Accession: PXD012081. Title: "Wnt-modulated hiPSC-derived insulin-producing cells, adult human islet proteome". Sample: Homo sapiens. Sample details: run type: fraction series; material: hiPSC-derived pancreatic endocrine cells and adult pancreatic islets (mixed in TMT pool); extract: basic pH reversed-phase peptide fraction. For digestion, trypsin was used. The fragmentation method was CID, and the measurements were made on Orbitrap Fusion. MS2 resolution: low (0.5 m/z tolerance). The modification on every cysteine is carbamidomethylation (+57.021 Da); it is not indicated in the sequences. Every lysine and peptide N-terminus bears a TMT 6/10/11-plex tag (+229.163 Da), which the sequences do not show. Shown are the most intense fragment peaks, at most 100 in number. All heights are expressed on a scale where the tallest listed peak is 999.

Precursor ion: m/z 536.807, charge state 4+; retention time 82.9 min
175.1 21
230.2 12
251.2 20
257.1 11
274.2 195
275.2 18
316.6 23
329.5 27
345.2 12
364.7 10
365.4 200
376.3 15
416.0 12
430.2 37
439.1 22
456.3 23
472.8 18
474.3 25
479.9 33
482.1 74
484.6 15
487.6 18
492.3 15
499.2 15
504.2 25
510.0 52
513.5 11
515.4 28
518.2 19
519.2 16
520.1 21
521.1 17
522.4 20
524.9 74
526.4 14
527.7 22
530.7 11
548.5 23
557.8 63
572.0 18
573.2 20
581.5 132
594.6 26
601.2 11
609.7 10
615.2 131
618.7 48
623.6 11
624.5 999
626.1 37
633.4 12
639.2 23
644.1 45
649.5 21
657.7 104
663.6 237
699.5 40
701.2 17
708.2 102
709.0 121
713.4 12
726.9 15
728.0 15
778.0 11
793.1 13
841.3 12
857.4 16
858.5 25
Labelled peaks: b12 3+ = 624.5, b4 2+ = 365.4, y2 = 274.2, b11 3+ = 581.5, b13 3+ or b7 2+ = 657.7, y10 2+ = 708.2, y9 2+ = 644.1, y8 2+ = 594.6, b5 = 858.5, y4 = 474.3, y4-H2O = 456.3, y1 = 175.1
Putative IDs: {"DRLDEVKEQVAEVR": "99%"}
Molecular formula: C86[13C]8H160N24[15N]2O30; Explained intensity: 53%; Bonds covered: 7 of 13; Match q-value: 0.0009; Protein match: Apolipoprotein E (APOE, P02649); Residues: 245-258; Measured neutral mass: 2143.199 Da; Stretches of unproven order: D1-D4, K7-V10